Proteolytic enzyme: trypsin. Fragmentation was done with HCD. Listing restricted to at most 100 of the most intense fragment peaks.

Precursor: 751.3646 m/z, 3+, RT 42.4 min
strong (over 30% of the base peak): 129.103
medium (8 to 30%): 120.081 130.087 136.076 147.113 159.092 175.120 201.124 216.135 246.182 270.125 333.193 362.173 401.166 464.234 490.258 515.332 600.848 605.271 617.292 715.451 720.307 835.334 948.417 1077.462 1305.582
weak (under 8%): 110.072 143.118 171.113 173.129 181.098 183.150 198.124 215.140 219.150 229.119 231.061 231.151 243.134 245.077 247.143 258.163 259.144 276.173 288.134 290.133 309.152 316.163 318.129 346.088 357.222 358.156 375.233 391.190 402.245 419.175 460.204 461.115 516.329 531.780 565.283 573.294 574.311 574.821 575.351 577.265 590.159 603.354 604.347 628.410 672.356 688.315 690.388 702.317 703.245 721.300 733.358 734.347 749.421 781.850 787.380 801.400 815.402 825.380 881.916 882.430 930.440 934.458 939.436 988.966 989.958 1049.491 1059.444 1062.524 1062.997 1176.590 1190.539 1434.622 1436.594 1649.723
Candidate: KFVDISKEDLELDDDDEVK
Confidence: firm, 99%
Next best: n/a
Modified residues: none
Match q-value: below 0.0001
Precursor neutral mass: 2251.072 Da
Identified fragments: F immonium 120.081, y1-H2O+ 129.103, y1-NH3+ 130.087, y1+ 147.113, y2+ 246.182, b2-H2O+ 258.163, b2-NH3+ 259.144, b2+ 276.173, DDD internal 346.088, b3-H2O+ 357.222, FVD internal 362.173, b3+ 375.233, SKED internal 460.204, DDDD internal 461.115, b4+ 490.258, b9++ 531.780, b5+ 603.354, y5+ 605.271, b6+ 690.388, y6+ 720.307, y13++ 781.850, b14-H2O++ 815.402, y14++ 825.380, y7+ 835.334, b15++ 881.916, b16-H2O++ 930.440, b16++ 939.436, y8+ 948.417, y17++ 988.966, y9-H2O+ 1059.444, y9+ 1077.462, y10+ 1190.539, y11+ 1305.582, y12+ 1434.622, y14+ 1649.723